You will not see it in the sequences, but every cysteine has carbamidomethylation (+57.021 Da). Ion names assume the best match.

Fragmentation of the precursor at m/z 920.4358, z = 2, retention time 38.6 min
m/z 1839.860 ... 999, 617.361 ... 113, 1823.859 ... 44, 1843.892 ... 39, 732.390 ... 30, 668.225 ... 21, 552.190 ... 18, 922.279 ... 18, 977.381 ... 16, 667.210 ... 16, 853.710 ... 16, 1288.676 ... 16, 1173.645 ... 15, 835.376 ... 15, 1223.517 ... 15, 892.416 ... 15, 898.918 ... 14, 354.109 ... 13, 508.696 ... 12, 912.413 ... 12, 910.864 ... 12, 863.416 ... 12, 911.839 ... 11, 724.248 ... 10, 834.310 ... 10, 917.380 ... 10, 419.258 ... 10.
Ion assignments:
y4+: 419.258
y6+: 617.361
y7+: 732.390
y12+: 1173.645
y13+: 1288.676
b5+: 552.190
b6+: 667.210
b7+: 724.248
b12+: 1223.517
b10-H2O+: 977.381
precursor+: 1839.860
Top hit: DGSEYN[Deamidated]GGTILDPTSGKK (probable, 90%)
Modifications: deamidation on N6
Elemental formula: C77H122N20O32
Share of listed intensity explained: 82%
Bond coverage: 6 of 17
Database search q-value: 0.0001
Precursor neutral mass: 1838.857 Da
Order not shown by the fragments: D1-Y5, G8-L11, P13-T14, S15-K18

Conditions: Species: Flavobacterium johnsoniae. Experimental condition: medium: CYE medium. For digestion, trypsin was used. Note that the instrument was timsTOF Pro.